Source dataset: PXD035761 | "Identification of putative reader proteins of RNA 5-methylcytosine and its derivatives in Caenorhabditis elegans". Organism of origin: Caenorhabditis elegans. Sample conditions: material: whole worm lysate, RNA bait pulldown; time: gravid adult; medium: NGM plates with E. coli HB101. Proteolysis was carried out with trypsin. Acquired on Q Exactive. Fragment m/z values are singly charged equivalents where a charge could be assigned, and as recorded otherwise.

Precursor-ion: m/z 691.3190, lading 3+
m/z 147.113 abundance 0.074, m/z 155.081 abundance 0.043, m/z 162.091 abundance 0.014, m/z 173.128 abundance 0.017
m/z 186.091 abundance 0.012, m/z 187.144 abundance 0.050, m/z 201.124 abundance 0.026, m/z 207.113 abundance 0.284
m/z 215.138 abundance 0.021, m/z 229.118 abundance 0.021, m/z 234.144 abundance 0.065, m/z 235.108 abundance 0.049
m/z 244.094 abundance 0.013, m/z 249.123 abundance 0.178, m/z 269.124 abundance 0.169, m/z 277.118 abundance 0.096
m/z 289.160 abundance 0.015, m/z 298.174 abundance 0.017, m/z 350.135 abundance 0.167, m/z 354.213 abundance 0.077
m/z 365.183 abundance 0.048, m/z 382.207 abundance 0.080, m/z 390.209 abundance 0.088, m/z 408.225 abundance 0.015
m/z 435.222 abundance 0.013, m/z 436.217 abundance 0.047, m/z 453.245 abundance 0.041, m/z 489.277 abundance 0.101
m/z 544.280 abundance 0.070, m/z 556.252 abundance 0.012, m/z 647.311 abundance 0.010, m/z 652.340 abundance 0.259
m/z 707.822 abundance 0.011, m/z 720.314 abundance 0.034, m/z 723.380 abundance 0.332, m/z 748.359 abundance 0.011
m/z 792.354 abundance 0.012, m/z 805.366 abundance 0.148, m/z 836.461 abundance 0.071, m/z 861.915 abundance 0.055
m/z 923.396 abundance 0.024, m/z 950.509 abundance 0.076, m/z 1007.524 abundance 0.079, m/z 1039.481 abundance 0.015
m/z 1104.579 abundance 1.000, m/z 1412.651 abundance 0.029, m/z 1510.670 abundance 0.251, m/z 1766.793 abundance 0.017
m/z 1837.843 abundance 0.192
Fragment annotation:
y1 +K	147.113
y2 +S	234.144
y3 +M	365.183
y9^2+	556.252
y12^2+ +VND	720.314
y13 +A	1510.670
y14^2+ +V	805.366
y15^2+ +L	861.915
y16 +D	1837.843
b2 +SF	235.108
b3 +D	350.135
b5-H2O	544.280
a2	207.113
ID: SFDLVAVNDRVESC[Carbamidomethyl]DMSK
Conf.: firm
PTMs: carbamidomethylation on C14
Error: +0.1 ppm
Matched intensity: 32%
Bond coverage: 9 of 17
Protein: Ribosomal RNA-processing protein 8 (rrp-8, O44410)
Residues: 222-239
Taxon: Caenorhabditis elegans